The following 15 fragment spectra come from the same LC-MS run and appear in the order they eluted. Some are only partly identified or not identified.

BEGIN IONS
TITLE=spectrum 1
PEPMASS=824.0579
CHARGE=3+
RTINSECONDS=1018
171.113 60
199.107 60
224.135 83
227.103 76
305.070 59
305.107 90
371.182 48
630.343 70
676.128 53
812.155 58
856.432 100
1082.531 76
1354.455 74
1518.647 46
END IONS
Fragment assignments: 171.113 b2, 630.343 y5, 856.432 y7, 1082.531 y9
Peptide call: AVEEDKEVETAGEPEPEPEKEK at M+1 60% / something else 40%

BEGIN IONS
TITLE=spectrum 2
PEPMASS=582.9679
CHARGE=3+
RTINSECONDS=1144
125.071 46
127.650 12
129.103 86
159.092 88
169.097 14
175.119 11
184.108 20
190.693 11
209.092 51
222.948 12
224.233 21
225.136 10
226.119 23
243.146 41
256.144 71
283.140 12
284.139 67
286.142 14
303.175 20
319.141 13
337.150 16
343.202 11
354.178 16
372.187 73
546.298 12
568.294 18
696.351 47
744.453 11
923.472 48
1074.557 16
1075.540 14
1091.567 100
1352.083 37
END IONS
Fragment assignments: 159.092 W immonium, 169.097 internal PA, 175.119 y1, 225.136 b2-H2O, 226.119 b2-NH3, 243.146 b2, 256.144 internal PW-CO, 283.140 internal PAN, 284.139 internal PW, 303.175 y2, 354.178 b3-H2O, 372.187 b3, 568.294 y4, 696.351 y5, 923.472 y7, 1091.567 y9
Peptide call: NKEPWPANLQQHQR at M+1 99%
Formula: C76H116N26O22 | Matched intensity: 62% | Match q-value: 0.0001

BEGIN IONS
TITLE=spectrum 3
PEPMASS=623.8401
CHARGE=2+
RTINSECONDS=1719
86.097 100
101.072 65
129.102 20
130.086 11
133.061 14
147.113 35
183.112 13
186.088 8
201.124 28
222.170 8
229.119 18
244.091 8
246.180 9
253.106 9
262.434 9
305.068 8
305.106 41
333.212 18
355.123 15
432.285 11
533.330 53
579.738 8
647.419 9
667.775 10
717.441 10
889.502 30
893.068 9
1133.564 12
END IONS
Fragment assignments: 86.097 L/I immonium, 101.072 Q immonium, 129.102 y1-H2O, 130.086 y1-NH3, 147.113 y1, 186.088 internal QG, 201.124 a2, 229.119 b2, 244.091 internal DQ, 246.180 y2, 333.212 y3, 432.285 y4, 533.330 y5, 717.441 y7, 889.502 y9
Peptide call: LDQGDAITVSVK at M+1 98%
Formula: C53H92N14O20 | Matched intensity: 72% | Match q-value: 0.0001

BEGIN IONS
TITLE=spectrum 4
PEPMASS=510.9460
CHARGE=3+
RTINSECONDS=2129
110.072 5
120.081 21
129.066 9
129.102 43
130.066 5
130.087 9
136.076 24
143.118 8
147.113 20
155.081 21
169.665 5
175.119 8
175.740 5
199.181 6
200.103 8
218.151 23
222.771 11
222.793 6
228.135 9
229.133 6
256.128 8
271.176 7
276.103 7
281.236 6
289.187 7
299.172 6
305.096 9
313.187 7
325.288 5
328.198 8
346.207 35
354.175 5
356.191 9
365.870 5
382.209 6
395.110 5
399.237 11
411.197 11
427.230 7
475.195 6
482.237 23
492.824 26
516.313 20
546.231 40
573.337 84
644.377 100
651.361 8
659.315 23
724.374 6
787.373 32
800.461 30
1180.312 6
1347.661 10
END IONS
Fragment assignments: 129.066 b2, 129.102 y1-H2O, 130.087 y1-NH3, 147.113 y1, 200.103 internal AGA, 218.151 y2, 228.135 internal AGV, 271.176 y3-H2O, 276.103 b3, 289.187 y3, 299.172 internal AGVA, 313.187 internal GAAL, 328.198 y4-H2O, 346.207 y4, 411.197 b6-CH4SO, 475.195 b6, 482.237 b7-CH4SO, 516.313 y6, 546.231 b7, 573.337 y7, 644.377 y8, 659.315 b8, 787.373 b10, 800.461 y10
Peptide call: AGM(ox)AGAALAGVAGGIGAAK at M+1 99%
Formula: C64H112N20O21S | Matched intensity: 68% | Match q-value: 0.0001

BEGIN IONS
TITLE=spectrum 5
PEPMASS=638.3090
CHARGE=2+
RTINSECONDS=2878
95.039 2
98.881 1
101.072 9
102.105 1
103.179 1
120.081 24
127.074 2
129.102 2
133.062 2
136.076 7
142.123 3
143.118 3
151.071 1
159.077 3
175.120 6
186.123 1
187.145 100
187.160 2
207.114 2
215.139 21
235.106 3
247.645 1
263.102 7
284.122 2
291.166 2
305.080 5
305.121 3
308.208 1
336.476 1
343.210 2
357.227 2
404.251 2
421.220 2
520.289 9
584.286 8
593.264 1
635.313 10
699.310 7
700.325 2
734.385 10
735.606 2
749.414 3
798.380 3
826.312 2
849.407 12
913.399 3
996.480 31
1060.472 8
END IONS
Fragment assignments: 120.081 F immonium, 136.076 Y immonium, 175.120 y1, 187.145 a2, 215.139 b2, 235.106 internal FD-CO, 263.102 internal FD, 421.220 y3, 520.289 y4-CH4SO, 584.286 y4, 635.313 y5-CH4SO, 699.310 y5, 734.385 y6-CH4SO, 798.380 y6, 849.407 y7-CH4SO, 913.399 y7, 996.480 y8-CH4SO, 1060.472 y8
Peptide call: TIFDVDYVM(ox)R at M+1 99%
Formula: C57H87N13O18S | Matched intensity: 80% | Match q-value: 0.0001

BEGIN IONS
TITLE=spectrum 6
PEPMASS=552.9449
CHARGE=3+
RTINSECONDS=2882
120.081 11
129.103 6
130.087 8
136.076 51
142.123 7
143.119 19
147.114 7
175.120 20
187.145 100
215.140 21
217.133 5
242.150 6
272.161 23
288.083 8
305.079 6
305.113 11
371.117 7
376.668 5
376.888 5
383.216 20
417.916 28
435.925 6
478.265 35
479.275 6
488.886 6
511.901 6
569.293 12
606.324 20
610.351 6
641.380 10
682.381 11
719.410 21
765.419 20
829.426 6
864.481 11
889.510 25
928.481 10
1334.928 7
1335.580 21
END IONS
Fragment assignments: 175.120 y1, 242.150 b3, 383.216 y3, 569.293 y4, 682.381 y5, 765.419 y6-CH4SO, 829.426 y6, 864.481 y7-CH4SO, 928.481 y7
Peptide call: AGITN(deam)GDVVM(ox)IWAHR 90%
Formula: C72H113N21O22S | Matched intensity: 19%

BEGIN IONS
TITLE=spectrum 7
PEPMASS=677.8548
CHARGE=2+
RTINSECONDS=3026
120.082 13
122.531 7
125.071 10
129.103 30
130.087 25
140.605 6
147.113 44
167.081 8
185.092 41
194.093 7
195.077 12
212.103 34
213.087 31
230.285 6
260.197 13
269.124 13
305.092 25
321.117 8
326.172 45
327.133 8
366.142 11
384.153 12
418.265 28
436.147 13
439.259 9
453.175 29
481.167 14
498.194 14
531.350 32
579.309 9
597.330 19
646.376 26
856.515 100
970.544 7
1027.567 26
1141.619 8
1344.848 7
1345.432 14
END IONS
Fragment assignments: 129.103 y1-H2O, 130.087 y1-NH3, 147.113 y1, 185.092 a2, 195.077 b2-H2O, 212.103 internal PN, 213.087 b2, 260.197 y2, 269.124 internal PNG, 326.172 internal PLD, 327.133 b3, 366.142 b4-H2O, 384.153 b4, 418.265 y4, 481.167 b5-NH3, 498.194 b5, 531.350 y5, 646.376 y6, 856.515 y8, 970.544 y9, 1027.567 y10, 1141.619 y11
Peptide call: DPNGNPLDLSAIK at M+1 99%
Formula: C58H96N16O21 | Matched intensity: 75% | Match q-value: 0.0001

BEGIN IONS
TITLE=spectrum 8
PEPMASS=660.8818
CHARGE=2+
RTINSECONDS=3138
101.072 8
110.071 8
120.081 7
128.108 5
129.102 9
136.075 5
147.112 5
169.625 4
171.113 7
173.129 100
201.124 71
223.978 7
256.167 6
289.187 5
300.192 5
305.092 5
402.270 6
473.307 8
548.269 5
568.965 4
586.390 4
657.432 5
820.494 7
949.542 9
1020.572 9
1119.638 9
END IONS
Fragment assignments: 129.102 y1-H2O, 136.075 Y immonium, 147.112 y1, 171.113 internal VA, 173.129 a2, 201.124 b2, 256.167 internal AIA, 289.187 y3, 300.192 b3, 402.270 y4, 473.307 y5, 586.390 y6, 657.432 y7, 820.494 y8, 949.542 y9, 1020.572 y10, 1119.638 y11
Peptide call: TVVAEYAIALAAK at M+1 99%
Formula: C61H102N14O18 | Matched intensity: 84% | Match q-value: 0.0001

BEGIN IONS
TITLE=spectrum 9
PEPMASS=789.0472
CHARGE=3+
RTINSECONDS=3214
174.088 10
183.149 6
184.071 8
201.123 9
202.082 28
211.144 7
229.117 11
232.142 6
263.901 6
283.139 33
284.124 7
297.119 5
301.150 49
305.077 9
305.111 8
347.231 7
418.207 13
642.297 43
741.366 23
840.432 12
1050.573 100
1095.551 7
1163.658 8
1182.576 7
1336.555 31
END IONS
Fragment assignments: 174.088 a2, 183.149 internal LP-CO, 184.071 b2-H2O, 201.123 internal SL, 202.082 b2, 211.144 internal LP, 232.142 y2, 283.139 b3-H2O, 284.124 b3-NH3, 301.150 b3, 418.207 y4, 642.297 y6, 741.366 y7, 840.432 y8, 1050.573 y10, 1163.658 y11
Peptide call: NSVFFN(deam)GM(ox)GGSSLPIVVSHGEGR 85% / something else 15%
Formula: C102H157N29O34S | Matched intensity: 80%

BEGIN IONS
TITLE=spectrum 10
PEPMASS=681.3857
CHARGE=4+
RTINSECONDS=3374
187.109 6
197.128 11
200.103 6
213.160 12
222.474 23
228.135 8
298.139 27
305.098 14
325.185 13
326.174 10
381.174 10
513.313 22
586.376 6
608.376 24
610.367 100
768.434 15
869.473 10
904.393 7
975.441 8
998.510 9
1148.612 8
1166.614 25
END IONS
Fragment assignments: 197.128 internal PV, 200.103 internal QA, 213.160 b2, 228.135 internal VQ, 298.139 internal PAE, 325.185 internal PVQ, 513.313 y4, 608.376 b6, 610.367 y5, 768.434 y7, 869.473 y8, 998.510 y9, 1148.612 y11-H2O, 1166.614 y11
Peptide call: LVAPVQPVEVQQAPVPAETSAPPQIR at M+1 85% / something else 15%
Formula: C122H201N33O37 | Matched intensity: 78% | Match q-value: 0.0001

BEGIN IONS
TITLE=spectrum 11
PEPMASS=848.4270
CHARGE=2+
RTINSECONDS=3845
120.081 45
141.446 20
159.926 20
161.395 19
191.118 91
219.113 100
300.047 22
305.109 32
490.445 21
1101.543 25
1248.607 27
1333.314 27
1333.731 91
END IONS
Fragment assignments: 120.081 F immonium, 191.118 a2, 219.113 b2, 1101.543 y11, 1248.607 y12
Peptide call: AFVEFADAEVADIAAR at M+1 60% / something else 40%

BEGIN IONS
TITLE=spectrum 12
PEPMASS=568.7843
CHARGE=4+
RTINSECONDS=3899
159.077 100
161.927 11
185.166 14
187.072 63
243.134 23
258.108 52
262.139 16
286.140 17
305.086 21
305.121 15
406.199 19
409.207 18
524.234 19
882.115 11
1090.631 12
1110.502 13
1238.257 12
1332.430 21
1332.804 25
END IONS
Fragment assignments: 159.077 b2, 258.108 internal AAD, 262.139 y2, 286.140 internal DAV, 406.199 internal LEY, 409.207 y3, 524.234 y4, 1110.502 y9
Peptide call: SAADAVLEYLKDDDLKDFDK at M+1 90%
Formula: C100H155N23O37 | Matched intensity: 53% | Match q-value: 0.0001

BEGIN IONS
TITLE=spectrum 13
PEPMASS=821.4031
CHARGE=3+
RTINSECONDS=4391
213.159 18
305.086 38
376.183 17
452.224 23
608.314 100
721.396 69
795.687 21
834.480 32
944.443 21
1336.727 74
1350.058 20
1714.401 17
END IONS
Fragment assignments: 452.224 y4, 608.314 y6, 721.396 y7, 834.480 y8
Peptide call: AGGSDELSNIDPDENLLLGVYGGR at M+1 55% / something else 45%

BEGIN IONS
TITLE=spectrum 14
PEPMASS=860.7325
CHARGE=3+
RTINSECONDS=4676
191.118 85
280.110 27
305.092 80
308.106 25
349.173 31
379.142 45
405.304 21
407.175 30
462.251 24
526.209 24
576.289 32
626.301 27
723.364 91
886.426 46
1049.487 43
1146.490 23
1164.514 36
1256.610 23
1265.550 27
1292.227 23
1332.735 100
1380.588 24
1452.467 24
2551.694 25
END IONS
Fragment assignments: 191.118 a2, 280.110 internal FC(cam)-CO, 308.106 internal FC(cam), 349.173 y3, 379.142 b3, 407.175 internal C(cam)FV, 462.251 y4, 526.209 b4, 723.364 y6, 886.426 y7, 1049.487 y8, 1164.514 y9, 1265.550 y10, 1380.588 y11
Peptide call: AFC(cam)FVSSTSVLDTDYYFNLSDK at M+1 99%
Formula: C117H167N25O39S | Matched intensity: 60% | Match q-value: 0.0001

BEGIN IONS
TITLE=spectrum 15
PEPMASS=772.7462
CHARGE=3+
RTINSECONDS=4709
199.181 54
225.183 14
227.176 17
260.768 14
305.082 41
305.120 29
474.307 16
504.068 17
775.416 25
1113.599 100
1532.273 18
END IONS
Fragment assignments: 199.181 a2, 227.176 b2, 474.307 y4, 775.416 y6, 1113.599 y9
Peptide call: LLEQGDLIM(ox)ATPLQWDVLSR at M+2 60% / something else 40%

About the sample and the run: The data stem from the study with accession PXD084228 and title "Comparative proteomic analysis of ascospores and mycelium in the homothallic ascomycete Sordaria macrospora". The material is from Sordaria macrospora. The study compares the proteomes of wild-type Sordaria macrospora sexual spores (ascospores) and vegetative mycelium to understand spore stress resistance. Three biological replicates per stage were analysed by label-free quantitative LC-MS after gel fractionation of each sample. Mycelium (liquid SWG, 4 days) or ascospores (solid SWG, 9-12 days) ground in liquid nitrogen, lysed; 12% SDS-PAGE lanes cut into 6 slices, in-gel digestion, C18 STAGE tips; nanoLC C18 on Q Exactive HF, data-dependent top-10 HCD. The sample: genotype: wild type; medium: SWG medium. The protease used was trypsin. MS instrument: Q Exactive HF | fragmentation: HCD.